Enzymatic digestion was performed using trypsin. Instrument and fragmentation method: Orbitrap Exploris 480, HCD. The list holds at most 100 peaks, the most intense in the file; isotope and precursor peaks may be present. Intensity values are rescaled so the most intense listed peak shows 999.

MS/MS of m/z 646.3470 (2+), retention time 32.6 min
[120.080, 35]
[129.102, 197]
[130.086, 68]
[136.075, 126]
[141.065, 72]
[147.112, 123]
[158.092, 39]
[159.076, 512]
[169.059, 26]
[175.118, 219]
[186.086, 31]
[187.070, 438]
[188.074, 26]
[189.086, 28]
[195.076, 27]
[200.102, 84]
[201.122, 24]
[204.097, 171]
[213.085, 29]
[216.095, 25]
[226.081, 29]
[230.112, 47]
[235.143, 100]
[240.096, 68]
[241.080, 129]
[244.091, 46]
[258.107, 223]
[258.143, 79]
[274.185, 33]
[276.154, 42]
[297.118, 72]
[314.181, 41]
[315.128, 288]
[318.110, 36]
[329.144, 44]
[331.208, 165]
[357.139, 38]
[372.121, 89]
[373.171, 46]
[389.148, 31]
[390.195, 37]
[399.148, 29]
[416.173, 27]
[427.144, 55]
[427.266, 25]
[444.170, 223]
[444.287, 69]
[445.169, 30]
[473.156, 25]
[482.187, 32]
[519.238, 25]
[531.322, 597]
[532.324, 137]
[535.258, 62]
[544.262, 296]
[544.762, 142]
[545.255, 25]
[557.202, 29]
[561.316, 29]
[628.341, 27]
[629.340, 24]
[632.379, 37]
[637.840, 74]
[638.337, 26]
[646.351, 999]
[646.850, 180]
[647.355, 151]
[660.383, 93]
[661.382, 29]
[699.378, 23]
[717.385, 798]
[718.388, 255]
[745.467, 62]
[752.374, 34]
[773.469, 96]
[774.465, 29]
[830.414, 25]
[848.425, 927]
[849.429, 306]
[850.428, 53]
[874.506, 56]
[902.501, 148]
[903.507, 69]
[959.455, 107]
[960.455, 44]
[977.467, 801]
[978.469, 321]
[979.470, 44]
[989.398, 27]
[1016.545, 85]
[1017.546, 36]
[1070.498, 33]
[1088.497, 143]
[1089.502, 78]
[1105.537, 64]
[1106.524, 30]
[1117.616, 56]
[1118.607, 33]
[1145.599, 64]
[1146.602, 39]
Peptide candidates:
* RLGFSVLENEK - 0.90
Modifications: none
Calculated monoisotopic mass: 1290.6932 Da
Error: -10.6 ppm
Share of listed intensity explained: 13%
Bonds covered: 6 of 10
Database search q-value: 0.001
Ion assignments: 120.080 (F immonium); 129.102 (y1-H2O); 130.086 (y1-NH3); 147.112 (y1); 258.143 (y2-H2O); 276.154 (y2); 373.171 (y3-NH3); 390.195 (y3); 519.238 (y4); 561.316 (b5); 637.840 (parent-NH3²⁺); 638.337 (parent-NH3²⁺ M+1); 660.383 (b6); 661.382 (b6 M+1); 745.467 (a7); 773.469 (b7); 874.506 (a8); 902.501 (b8); 903.507 (b8 M+1); 1016.545 (b9); 1017.546 (b9 M+1); 1145.599 (b10); 1146.602 (b10 M+1)
Probable second peptide in the scan: DAQEMADSLGVR [z=2] - 175.118 (y1); 187.070 (b2); 274.185 (y2); 315.128 (b3); 331.208 (y3); 444.170 (b4); 531.322 (y5); 646.351 (y6); 717.385 (y7); 848.425 (y8); 977.467 (y9)